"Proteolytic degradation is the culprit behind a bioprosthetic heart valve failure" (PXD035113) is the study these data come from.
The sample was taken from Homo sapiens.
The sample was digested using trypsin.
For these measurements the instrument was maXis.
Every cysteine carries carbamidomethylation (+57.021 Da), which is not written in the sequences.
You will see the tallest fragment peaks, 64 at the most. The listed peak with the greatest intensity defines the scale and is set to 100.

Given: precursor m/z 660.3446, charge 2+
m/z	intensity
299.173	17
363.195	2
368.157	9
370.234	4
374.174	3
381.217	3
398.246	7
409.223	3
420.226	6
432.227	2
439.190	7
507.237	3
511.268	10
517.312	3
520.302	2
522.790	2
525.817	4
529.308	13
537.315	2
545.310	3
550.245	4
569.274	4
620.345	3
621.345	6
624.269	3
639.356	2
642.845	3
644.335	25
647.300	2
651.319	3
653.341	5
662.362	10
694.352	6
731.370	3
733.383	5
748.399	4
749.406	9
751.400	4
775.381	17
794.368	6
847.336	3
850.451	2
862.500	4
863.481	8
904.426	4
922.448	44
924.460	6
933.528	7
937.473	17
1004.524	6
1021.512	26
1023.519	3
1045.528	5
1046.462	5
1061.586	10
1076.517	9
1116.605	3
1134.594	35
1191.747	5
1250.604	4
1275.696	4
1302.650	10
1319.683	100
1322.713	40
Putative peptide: GQIVFMN(+0.98)REPK
Estimated confidence: firm, 99%
PTMs: deamidation on N7; Formula: C58H94N16O17S; Precursor mass error: +3.2 ppm; Bonds covered: 7 of 10
Explained peaks: b3 = 299.173, b4-NH3 = 381.217, b4 = 398.246, y8^2+ = 511.268, a5 = 517.312, y4 = 529.308, b5 = 545.310, FMN(+0.98)R internal = 550.245, y5 = 644.335, y6 = 775.381, y7-H2O = 904.426, y7 = 922.448, y8 = 1021.512, b9 = 1076.517, y9-H2O = 1116.605, y9 = 1134.594, parent = 1319.683